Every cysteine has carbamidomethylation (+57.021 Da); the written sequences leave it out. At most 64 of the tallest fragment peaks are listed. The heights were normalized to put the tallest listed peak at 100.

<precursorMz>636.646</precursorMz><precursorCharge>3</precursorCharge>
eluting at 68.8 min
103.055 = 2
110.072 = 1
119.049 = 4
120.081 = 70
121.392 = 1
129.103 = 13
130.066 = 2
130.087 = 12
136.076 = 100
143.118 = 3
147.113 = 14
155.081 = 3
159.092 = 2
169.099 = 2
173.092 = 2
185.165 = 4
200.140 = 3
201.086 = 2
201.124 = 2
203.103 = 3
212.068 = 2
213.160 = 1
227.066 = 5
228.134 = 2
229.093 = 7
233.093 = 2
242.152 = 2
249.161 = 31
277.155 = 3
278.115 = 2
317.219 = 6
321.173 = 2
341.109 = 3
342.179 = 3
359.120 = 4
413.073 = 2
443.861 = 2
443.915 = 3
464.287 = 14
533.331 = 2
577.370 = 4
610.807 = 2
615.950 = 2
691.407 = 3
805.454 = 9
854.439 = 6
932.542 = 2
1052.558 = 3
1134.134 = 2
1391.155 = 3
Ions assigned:
147.113,y1
317.219,y3
464.287,y4
577.370,y5
691.407,y6
805.454,y7
277.155,b2
129.103,y1-18
130.087,y1-17
249.161,a2
200.140,int(NI-28)
228.134,int(NI)
229.093,int(NN)
278.115,int(YN)
341.109,int(EDN-18)
342.179,int(NNI)
359.120,int(EDN)
120.081,imm(F)
136.076,imm(Y)
Leading candidate: YIEDNFGTYNNIFGLK
Conf.: 90%
PTMs: none
Theoretical neutral mass: 1906.9101 Da
Intensity explained: 80%
Cleavages seen: 7 of 15
Measured neutral mass: 1906.916 Da

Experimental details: Conditions of this sample: material: cell pellet. Protease for the digest: trypsin. The data come from Q Exactive.